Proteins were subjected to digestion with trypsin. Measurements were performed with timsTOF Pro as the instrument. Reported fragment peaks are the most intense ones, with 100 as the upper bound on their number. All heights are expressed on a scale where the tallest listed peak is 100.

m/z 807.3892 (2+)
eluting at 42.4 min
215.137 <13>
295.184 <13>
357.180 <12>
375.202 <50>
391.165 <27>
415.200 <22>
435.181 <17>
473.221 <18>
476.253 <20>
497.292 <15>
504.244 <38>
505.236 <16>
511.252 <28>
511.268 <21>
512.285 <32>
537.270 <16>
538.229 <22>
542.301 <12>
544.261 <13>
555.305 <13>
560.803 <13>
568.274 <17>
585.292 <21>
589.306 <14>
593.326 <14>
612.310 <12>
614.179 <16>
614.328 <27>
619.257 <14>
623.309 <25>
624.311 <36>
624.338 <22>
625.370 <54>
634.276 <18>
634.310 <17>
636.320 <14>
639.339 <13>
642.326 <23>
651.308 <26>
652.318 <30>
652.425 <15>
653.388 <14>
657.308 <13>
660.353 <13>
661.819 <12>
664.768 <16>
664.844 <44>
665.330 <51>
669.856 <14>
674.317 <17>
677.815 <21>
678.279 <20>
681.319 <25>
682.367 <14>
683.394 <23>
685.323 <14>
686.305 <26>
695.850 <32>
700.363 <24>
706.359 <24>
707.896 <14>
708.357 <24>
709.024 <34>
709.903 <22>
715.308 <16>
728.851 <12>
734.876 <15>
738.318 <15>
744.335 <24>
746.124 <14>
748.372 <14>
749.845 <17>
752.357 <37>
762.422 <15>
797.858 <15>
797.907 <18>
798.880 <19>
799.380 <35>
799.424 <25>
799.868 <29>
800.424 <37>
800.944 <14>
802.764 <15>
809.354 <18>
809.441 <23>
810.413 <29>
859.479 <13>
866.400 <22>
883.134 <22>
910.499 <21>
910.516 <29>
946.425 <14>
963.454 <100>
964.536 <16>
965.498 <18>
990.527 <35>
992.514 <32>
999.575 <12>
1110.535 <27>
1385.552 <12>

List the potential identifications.
FLNEFPNSPYTER
Estimated probability: 99%

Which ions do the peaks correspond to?
357.18 [int(LNE)] | 375.20 [b3] | 473.22 [y8-H2O++] | 476.25 [a4] | 504.24 [b4] | 568.27 [y4] | 634.28 [b5-NH3] | 651.31 [b5] | 665.33 [y5] | 748.37 [b6] | 752.36 [y6] | 798.88 [parent-NH3++] | 799.38 [parent-NH3++ 13C] | 866.40 [y7] | 946.43 [y8-NH3] | 963.45 [y8] | 1110.54 [y9]

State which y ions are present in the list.
y4, y5, y6, y7, y8 and y9.

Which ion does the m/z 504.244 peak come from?
m/z 504.244 corresponds to b4, i.e. the first 4 residues (FLNE), charge 1+.